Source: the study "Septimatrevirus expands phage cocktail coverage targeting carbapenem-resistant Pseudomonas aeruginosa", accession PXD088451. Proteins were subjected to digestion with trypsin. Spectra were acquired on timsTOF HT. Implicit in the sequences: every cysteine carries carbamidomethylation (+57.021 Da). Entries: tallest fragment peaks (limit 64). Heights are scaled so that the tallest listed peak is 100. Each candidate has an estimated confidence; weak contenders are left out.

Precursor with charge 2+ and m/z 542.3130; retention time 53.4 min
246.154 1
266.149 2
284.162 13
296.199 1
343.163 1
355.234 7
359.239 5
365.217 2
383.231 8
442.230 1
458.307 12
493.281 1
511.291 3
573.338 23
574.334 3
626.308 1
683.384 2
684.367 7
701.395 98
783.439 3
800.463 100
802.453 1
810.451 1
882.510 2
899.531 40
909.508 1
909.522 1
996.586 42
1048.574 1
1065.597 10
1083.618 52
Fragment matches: y2 +AR (246.154), y3 +L (359.239), y4 +V (458.307), y5 +D (573.338), y6 +Q (701.395), y7 +V (800.463), y8 +V (899.531), y9 +P (996.586), b3 +SPV (284.162), b4 +V (383.231), b5 +Q (511.291), b6 +D (626.308), b9 +VLA (909.508), y6-H2O (683.384), y6-NH3 (684.367), y7-NH3 (783.439), y8-NH3 (882.510), b3-H2O (266.149), b4-H2O (365.217), b5-H2O (493.281), a4 (355.234), p (1083.618), internal PVV (296.199), internal VQD (343.163), internal VVQD (442.230)
Possible peptides:
1. SPVVQDVLAR 99%
Modifications: none
Cleavages seen: 9 of 9
Residues the ladder does not order: none